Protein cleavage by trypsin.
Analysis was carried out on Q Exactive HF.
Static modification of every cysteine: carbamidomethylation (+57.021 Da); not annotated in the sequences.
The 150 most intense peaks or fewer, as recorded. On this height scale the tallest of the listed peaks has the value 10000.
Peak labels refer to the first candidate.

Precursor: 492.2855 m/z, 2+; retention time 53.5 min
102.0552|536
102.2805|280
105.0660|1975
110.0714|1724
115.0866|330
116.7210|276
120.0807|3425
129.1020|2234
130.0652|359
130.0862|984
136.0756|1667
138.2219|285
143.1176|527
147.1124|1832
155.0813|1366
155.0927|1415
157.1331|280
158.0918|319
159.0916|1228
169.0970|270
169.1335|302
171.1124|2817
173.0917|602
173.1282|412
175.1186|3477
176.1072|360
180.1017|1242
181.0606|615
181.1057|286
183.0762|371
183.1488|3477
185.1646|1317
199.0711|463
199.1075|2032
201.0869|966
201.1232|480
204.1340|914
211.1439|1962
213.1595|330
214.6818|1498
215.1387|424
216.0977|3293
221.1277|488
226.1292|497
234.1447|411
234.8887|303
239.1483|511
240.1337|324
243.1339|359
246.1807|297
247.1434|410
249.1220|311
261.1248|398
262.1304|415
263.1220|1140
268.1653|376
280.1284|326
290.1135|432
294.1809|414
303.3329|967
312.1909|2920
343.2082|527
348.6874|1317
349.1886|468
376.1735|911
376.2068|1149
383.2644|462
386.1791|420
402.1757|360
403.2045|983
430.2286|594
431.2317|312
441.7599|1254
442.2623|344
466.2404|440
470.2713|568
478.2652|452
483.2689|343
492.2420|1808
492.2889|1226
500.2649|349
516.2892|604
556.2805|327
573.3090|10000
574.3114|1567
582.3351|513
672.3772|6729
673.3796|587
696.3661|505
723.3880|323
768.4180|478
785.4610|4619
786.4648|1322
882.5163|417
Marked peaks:
- 158.0918: y1-NH3+
- 171.1124: a2+
- 175.1186: y1+
- 199.1075: b2+
- 294.1809: b3-H2O+
- 312.1909: b3+
- 383.2644: LVGI internal
- 386.1791: y3-NH3+
- 403.2045: y3+
- 441.7599: y8++
- 442.2623: y8++ isotope
- 516.2892: y4+
- 556.2805: y5-NH3+
- 573.3090: y5+
- 574.3114: y5+ isotope
- 672.3772: y6+
- 673.3796: y6+ isotope
- 785.4610: y7+
- 786.4648: y7+ isotope
- 882.5163: y8+
Sequence: TPLVGINNR
Assignment confidence: very strong
Other contenders: nothing close
Elemental formula: C42H74N14O13
Calculated monoisotopic mass: 982.5560 Da
Precursor mass error: +0.5 ppm
Matched intensity: 41%
Bond coverage: 7 of 8
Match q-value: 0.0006
Residues whose order the peaks leave open: none